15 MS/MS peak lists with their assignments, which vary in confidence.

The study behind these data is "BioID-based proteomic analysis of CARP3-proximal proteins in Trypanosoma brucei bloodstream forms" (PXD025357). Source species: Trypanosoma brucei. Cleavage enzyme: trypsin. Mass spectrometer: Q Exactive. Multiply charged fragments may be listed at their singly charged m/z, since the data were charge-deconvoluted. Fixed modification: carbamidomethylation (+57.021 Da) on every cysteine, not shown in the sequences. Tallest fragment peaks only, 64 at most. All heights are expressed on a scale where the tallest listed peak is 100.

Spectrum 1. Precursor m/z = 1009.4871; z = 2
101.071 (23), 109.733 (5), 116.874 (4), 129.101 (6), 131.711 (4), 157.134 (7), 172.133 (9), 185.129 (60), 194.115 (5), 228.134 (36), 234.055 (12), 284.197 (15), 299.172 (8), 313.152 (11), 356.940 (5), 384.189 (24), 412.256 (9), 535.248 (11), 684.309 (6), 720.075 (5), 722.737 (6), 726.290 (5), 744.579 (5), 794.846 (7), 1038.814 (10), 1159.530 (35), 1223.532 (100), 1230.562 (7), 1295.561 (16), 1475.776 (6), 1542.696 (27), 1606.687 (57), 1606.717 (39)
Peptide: LAVQPSQAPVMM[Oxidation]DVSSGER, possible; alternatively LAVQPSQAPVM[Oxidation]MDVSSGER, possible
Same sequence; the site is what is uncertain.
Source protein: Mitochondrial RNA binding protein (Tb08.26A17.830, D6XL11)
Explained peaks (first sequence): Q immonium (101.071), a2 (157.134), b2 (185.129), int. VQ (228.134), b3 (284.197), int. AVQ (299.172), int. QPS (313.152), int. PSQA (384.189), b4 (412.256), y5 (535.248), y11 (1223.532), y15 (1606.717)

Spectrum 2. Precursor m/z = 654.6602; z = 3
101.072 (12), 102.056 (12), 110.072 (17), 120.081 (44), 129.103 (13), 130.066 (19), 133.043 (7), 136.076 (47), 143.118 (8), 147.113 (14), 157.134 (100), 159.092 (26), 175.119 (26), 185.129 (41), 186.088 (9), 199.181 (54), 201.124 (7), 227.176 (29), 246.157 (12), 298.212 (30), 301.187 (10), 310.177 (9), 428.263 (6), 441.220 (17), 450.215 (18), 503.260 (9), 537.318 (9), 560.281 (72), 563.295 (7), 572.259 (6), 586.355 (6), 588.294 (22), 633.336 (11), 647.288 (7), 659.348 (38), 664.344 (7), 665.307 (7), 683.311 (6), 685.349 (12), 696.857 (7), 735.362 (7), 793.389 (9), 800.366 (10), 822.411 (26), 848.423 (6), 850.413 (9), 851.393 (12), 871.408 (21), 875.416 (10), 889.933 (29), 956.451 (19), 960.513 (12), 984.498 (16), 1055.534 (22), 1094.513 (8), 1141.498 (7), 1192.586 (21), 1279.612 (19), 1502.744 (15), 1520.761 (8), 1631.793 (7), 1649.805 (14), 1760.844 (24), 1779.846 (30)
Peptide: RGTLCFGTIDTWLMYK, probable
Precursor mass error: +2.5 ppm; Bonds covered: 7 of 15; Source protein: Glycerol kinase, glycosomal (GK, Q9NJP9)
Explained peaks: F immonium (120.081), y1-18 (129.103), C(cam) immonium (133.043), Y immonium (136.076), y1 (147.113), W immonium (159.092), y2 (310.177), b4 (428.263), y3 (441.220), b5 (588.294), b6 (735.362), b8-18 (875.416), y7 (956.451)

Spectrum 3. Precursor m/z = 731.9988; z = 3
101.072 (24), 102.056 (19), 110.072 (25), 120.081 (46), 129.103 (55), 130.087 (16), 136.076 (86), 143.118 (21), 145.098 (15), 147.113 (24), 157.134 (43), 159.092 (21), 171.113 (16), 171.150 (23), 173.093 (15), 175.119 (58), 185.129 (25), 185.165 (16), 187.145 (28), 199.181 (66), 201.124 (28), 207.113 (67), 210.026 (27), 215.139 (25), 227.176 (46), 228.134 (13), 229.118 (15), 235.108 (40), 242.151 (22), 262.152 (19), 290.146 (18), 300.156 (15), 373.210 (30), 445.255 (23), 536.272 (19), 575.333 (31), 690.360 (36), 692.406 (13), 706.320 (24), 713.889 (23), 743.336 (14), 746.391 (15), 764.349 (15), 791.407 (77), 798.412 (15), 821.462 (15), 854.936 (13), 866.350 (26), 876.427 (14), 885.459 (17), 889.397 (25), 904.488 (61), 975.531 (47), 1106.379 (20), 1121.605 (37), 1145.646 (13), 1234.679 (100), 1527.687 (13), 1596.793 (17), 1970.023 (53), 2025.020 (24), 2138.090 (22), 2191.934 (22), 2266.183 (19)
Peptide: YDGHDDCSVGLALTDTWIR, confident
Precursor mass error: -2.3 ppm; Bonds covered: 9 of 18; Source protein: Flagellum targeting protein kharon1 (Tb10.6k15.1500, Q38A80)
Explained peaks: H immonium (110.072), Y immonium (136.076), W immonium (159.092), y1 (175.119), int. GLA (242.151), y4 (575.333), y5 (690.360), y13^2+ (746.391), y6 (791.407), y7 (904.488), y8 (975.531), b10 (1106.379), y10 (1145.646)

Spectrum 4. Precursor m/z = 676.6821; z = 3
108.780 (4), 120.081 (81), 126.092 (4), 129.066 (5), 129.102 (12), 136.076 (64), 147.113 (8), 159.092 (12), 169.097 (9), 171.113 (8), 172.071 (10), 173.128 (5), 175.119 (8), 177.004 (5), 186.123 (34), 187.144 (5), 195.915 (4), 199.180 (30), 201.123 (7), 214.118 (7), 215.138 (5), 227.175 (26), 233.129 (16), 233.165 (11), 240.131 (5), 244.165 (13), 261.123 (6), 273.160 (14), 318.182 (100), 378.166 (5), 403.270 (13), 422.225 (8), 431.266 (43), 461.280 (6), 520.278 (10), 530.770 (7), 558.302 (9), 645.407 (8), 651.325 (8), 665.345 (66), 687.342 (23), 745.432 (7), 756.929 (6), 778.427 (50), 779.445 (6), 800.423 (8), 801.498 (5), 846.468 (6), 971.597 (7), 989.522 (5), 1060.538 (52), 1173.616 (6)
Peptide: ILFEGADGYGNILGSVTSSK, probable
Precursor mass error: +1.6 ppm; Bonds covered: 5 of 19; Source protein: Uncharacterized protein (Tb11.01.5780, Q382B8)
Explained peaks: F immonium (120.081), y1-18 (129.102), Y immonium (136.076), y1 (147.113), a2 (199.180), b2 (227.175), y4 (422.225), y7 (665.345), y8 (778.427)

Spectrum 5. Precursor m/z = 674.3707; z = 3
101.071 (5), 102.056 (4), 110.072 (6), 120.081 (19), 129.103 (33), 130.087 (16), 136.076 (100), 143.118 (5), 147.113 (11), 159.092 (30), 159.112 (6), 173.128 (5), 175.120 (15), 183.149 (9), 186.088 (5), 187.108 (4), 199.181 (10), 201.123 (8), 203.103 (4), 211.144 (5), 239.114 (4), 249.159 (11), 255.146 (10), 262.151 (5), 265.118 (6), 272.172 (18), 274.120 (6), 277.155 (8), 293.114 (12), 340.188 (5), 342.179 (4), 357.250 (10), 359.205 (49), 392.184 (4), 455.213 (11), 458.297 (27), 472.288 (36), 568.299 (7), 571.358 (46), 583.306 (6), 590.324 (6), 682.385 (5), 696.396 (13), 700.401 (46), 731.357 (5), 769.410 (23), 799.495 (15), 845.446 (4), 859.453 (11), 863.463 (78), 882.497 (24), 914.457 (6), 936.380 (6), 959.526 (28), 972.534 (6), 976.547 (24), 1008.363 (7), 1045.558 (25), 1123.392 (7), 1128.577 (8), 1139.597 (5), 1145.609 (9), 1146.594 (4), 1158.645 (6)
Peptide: SVKPLEDIYLYEVLSPR, confident
Precursor mass error: +1.1 ppm; Bonds covered: 11 of 16; Source protein: Sarcalumenin (Tb10.61.1710, Q388B5)
Explained peaks: E immonium (102.056), Y immonium (136.076), a2 (159.112), int. LS-28 (173.128), y1 (175.120), int. PL-28 (183.149), b2 (187.108), int. LS (201.123), int. PL (211.144), int. IY-28 (249.159), y2-17 (255.146), int. YE-28 (265.118), y2 (272.172), int. IY (277.155), int. YE (293.114), int. PLE (340.188), y3-17 (342.179), y3 (359.205), int. DIY (392.184), int. PLED (455.213), y4 (472.288), int. PLEDI (568.299), y5 (571.358), y6-18 (682.385), y6 (700.401), int. PLEDIY (731.357), b7 (769.410), y7-18 (845.446), y7 (863.463), b8 (882.497), y8-17 (959.526), y8 (976.547), b9 (1045.558), b10 (1158.645)

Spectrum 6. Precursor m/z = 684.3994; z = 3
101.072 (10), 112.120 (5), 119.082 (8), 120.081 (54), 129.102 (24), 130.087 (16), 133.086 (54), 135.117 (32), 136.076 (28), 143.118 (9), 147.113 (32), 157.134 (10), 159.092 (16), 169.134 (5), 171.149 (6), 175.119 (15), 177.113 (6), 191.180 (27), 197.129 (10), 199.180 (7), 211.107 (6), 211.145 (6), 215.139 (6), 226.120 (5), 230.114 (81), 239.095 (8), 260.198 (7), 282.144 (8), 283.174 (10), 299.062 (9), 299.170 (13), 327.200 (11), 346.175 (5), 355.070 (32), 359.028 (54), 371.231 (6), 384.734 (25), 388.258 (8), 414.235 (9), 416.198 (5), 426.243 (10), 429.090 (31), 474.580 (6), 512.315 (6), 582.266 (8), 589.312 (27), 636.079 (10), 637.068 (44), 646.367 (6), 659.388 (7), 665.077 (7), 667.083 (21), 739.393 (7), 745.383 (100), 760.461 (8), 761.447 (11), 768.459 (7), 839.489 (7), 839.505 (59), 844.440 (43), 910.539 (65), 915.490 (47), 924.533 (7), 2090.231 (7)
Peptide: TQIAVLAAAALLAVGDNAGALK, confident
Precursor mass error: -1.1 ppm; Bonds covered: 11 of 21; Source protein: Coatomer subunit epsilon (Tb11.01.6530, Q381U5)
Explained peaks: Q immonium (101.072), y1-18 (129.102), y1-17 (130.087), y1 (147.113), b2 (230.114), y2 (260.198), int. LAAA (327.200), y4-17 (371.231), y4 (388.258), b4 (414.235), y8 (745.383), y17-17^2+ (761.447), b8 (768.459), b9 (839.505), y9 (844.440), b10 (910.539), y10 (915.490)

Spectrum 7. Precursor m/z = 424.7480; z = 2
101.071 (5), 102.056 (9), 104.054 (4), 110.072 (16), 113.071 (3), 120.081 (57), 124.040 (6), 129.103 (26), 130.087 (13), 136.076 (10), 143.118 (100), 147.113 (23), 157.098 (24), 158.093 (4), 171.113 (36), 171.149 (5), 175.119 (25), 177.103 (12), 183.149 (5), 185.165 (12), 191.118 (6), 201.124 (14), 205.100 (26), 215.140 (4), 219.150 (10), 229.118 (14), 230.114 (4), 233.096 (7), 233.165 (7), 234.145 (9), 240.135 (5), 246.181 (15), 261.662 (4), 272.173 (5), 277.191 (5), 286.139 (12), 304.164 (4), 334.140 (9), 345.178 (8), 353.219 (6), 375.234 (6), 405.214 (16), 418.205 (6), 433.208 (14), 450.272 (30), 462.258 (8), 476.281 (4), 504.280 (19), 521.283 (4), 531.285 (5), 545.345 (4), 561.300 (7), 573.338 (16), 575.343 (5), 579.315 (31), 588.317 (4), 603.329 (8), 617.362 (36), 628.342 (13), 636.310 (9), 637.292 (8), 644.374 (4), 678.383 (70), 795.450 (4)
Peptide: AVVEGFVK, confident
Precursor mass error: +1.3 ppm; Bonds covered: 5 of 7; Source protein: Valine--tRNA ligase, mitochondrial (Tb06.26G9.740, Q587B4)
Explained peaks: E immonium (102.056), F immonium (120.081), y1-18 (129.103), y1-17 (130.087), a2 (143.118), y1 (147.113), b2 (171.113), int. GF-28 (177.103), int. VE-28 (201.124), int. GF (205.100), int. VE (229.118), y2 (246.181), int. VEG (286.139), int. GFV (304.164), int. EGF (334.140), int. VEGF (433.208), y4 (450.272), y5-18 (561.300), y5 (579.315), y6 (678.383)

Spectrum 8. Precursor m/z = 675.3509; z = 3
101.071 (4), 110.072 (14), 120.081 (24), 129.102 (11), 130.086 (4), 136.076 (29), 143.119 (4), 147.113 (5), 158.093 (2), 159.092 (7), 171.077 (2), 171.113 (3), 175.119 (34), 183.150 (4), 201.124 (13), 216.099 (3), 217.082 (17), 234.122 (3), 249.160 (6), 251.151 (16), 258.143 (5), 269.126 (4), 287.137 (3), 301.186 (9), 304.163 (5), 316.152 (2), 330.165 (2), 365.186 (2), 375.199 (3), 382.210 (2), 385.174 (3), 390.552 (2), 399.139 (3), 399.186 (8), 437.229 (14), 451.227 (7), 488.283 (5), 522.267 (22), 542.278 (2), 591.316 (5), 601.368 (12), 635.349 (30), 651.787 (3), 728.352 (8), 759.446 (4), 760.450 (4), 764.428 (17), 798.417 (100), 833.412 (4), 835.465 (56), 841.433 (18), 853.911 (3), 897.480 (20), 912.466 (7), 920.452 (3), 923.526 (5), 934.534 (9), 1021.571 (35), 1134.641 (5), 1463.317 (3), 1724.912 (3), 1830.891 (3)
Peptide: LHWFSGIANTVYIAFER, confident
Precursor mass error: -0.4 ppm; Bonds covered: 12 of 16; Source protein: Sodium stibogluconate resistance protein (Tb07.27E10.660, Q57ZF5)
Explained peaks: H immonium (110.072), F immonium (120.081), Y immonium (136.076), int. GI-28 (143.119), y1-17 (158.093), W immonium (159.092), int. GI (171.113), y1 (175.119), int. TV (201.124), int. NT (216.099), b2 (251.151), int. SGI (258.143), y2-17 (287.137), y2 (304.163), b3 (437.229), y3 (451.227), y4 (522.267), y5 (635.349), b6 (728.352), y6 (798.417), b7 (841.433), y7 (897.480), b8 (912.466)

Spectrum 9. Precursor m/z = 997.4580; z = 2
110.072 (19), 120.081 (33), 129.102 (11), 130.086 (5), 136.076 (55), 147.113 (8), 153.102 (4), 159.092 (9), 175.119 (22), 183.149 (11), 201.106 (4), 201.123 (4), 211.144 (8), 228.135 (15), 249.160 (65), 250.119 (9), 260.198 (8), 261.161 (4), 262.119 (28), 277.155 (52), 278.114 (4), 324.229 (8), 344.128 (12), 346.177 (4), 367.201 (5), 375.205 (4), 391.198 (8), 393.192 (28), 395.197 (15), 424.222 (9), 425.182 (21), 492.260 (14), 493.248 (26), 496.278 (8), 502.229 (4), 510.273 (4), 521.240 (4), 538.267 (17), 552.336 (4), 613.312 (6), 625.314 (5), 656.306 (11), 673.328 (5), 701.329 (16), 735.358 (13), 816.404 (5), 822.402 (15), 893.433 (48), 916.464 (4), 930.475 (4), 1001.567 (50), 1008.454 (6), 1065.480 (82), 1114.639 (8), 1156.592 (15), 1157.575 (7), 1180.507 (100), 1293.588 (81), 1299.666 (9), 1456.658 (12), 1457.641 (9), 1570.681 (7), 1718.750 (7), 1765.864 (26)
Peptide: YLFNYLDGDASGWVSMR, confident
Precursor mass error: -1.3 ppm; Bonds covered: 13 of 16; Source protein: Paraflagellar rod component (Tb08.30K1.530, Q57TU7)
Explained peaks: F immonium (120.081), Y immonium (136.076), W immonium (159.092), y1 (175.119), a2 (249.160), int. NY-28 (250.119), int. LF (261.161), int. FN (262.119), b2 (277.155), int. NY (278.114), int. LFN (375.205), int. NYL (391.198), y3 (393.192), b3 (424.222), int. FNY (425.182), y4 (492.260), a4 (510.273), b4-17 (521.240), b4 (538.267), b5 (701.329), y6 (735.358), y7 (822.402), y8 (893.433), y9 (1008.454), y10 (1065.480), y11 (1180.507), y12 (1293.588), y13 (1456.658), y14 (1570.681)

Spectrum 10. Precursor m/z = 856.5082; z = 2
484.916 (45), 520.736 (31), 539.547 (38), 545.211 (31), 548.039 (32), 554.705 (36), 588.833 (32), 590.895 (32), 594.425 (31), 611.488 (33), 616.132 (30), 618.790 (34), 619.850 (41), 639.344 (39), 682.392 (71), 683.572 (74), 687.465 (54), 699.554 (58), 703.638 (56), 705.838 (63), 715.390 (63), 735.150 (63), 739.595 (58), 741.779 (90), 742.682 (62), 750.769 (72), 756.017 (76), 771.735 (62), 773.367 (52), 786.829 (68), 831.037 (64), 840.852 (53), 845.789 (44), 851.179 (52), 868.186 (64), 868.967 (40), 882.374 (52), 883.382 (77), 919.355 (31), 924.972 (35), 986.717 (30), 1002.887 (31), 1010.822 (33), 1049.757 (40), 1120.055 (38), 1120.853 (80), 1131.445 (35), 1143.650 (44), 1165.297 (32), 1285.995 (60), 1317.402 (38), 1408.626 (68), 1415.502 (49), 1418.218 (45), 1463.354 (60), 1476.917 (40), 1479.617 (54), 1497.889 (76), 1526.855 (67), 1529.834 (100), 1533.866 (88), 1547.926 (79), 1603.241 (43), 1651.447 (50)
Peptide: LVNM[Oxidation]ISLKRLHMLK, possible; alternatively LVNMISLKRLHM[Oxidation]LK, unlikely
Same sequence; the site is what is uncertain.
Explained peaks (first sequence): none

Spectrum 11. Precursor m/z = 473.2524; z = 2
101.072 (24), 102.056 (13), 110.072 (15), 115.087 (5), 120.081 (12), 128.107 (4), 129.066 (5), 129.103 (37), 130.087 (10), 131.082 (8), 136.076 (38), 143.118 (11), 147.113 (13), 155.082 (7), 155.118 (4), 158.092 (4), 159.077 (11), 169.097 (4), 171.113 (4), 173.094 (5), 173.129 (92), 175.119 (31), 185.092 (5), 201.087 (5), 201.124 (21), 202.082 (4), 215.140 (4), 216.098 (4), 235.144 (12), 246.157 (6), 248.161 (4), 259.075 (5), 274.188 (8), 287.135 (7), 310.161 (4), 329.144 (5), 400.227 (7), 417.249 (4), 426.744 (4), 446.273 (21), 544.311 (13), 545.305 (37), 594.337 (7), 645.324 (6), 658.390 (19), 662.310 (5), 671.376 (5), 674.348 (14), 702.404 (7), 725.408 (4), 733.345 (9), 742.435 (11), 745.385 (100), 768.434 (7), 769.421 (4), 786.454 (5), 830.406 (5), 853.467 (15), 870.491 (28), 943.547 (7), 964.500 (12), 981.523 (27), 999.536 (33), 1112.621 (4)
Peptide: TVAEQLER, probable
Precursor mass error: -2.6 ppm; Bonds covered: 5 of 7; Source protein: Kinesin, putative (Tb11.01.5490, Q382E5)
Explained peaks: Q immonium (101.072), E immonium (102.056), y1-17 (158.092), a2 (173.129), y1 (175.119), b2 (201.124), y2-17 (287.135), int. AEQ (329.144), y3 (417.249), y4 (545.305), y5 (674.348), y6 (745.385)

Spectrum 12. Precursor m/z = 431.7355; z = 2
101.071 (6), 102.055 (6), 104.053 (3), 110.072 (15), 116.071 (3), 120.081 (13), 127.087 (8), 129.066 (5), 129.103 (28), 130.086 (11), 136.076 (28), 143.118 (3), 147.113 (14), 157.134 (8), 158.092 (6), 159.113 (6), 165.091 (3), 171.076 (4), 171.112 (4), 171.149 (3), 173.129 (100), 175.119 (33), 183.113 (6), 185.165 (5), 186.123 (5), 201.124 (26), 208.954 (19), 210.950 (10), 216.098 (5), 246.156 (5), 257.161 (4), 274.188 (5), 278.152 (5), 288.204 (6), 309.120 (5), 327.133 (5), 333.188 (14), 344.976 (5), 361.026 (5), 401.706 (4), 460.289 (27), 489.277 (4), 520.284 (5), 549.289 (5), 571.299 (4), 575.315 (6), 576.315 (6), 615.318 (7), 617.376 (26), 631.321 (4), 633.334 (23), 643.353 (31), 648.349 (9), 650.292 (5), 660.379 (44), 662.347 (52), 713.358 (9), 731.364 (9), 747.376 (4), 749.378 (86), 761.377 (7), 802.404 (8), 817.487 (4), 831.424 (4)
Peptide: ISSDSVVR, probable
Precursor mass error: +1.0 ppm; Bonds covered: 6 of 7; Source protein: START domain-containing protein (Tb11.02.4250, Q385D0)
Explained peaks: y1-17 (158.092), a2 (173.129), y1 (175.119), b2-18 (183.113), b2 (201.124), y2-17 (257.161), y2 (274.188), y4 (460.289), y5 (575.315), y6 (662.347), y7-18 (731.364), y7 (749.378)

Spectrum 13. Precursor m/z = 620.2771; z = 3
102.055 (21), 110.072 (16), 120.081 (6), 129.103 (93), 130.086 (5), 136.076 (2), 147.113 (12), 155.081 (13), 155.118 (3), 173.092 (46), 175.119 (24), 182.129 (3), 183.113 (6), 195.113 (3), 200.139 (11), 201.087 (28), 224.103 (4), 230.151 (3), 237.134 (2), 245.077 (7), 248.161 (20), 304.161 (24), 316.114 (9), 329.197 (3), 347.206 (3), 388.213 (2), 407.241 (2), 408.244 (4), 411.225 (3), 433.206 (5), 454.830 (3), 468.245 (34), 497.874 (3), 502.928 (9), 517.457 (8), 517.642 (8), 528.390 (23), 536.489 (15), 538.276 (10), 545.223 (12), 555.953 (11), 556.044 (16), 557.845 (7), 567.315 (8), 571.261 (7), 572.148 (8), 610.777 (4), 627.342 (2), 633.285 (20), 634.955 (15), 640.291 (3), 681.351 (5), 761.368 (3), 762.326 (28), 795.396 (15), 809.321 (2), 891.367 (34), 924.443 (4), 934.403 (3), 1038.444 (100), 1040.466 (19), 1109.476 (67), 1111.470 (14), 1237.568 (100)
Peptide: unknown

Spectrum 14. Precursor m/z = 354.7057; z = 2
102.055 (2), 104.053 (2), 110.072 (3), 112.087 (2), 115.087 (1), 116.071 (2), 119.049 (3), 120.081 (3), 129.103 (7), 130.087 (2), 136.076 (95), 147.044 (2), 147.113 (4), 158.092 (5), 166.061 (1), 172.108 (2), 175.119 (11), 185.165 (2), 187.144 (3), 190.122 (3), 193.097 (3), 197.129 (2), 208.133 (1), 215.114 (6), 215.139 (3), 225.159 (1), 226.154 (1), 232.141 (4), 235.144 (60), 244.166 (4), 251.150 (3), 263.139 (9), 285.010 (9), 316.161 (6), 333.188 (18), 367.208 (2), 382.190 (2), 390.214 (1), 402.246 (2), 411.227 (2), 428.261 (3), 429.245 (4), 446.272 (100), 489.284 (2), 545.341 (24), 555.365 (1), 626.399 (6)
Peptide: unidentified

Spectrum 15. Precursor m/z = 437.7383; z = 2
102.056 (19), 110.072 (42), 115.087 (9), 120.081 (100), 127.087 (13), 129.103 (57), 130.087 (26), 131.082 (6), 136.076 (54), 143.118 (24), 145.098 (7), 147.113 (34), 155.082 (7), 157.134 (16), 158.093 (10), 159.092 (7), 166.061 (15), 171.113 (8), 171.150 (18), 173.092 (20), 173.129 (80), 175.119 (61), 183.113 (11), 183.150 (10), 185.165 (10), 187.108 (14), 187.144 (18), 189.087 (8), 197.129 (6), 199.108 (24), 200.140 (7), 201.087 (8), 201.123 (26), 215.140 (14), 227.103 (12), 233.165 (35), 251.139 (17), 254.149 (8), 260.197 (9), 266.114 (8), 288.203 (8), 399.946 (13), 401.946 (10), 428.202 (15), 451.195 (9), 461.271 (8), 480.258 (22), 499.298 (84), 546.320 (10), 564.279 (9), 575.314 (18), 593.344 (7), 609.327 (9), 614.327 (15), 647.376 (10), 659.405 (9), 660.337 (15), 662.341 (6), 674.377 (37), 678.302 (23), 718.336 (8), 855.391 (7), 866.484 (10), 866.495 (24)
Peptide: unknown